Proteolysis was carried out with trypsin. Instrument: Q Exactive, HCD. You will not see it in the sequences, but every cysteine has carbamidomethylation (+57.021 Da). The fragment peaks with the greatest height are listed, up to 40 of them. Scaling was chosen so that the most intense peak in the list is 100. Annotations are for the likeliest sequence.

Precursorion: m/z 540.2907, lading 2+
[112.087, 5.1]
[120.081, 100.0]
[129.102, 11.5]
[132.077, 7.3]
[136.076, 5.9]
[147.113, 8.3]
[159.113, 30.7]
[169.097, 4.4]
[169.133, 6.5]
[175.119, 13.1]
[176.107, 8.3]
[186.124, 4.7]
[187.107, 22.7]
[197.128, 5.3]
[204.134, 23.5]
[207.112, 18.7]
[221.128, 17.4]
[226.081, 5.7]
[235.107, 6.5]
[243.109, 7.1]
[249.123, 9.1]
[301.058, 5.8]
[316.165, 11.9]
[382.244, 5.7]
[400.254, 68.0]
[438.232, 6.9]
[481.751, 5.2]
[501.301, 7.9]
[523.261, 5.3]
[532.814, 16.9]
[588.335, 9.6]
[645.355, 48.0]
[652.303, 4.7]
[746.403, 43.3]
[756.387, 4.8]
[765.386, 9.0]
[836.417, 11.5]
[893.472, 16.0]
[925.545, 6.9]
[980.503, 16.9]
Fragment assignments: 147.11 is y1, 204.13 is y2, 400.25 is y4, 501.30 is y5, 588.34 is y6, 645.36 is y7, 746.40 is y8, 893.47 is y9, 980.50 is y10, 187.11 is b2, 129.10 is y1-18, 186.12 is y2-18, 382.24 is y4-18, 438.23 is y9-18^2, 481.75 is y10-18^2, 169.10 is b2-18, 316.17 is b3-18, 159.11 is a2, 169.13 is internal PV-28, 197.13 is internal PV, 207.11 is internal SF-28, 221.13 is internal FT-28, 235.11 is internal SF, 249.12 is internal FT, 120.08 is F immonium
Assignment: VSFTGSTPVGK
How sure: very high
Mods: none
Share of listed intensity explained: 81%
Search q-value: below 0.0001
Observed mass: 1078.567 Da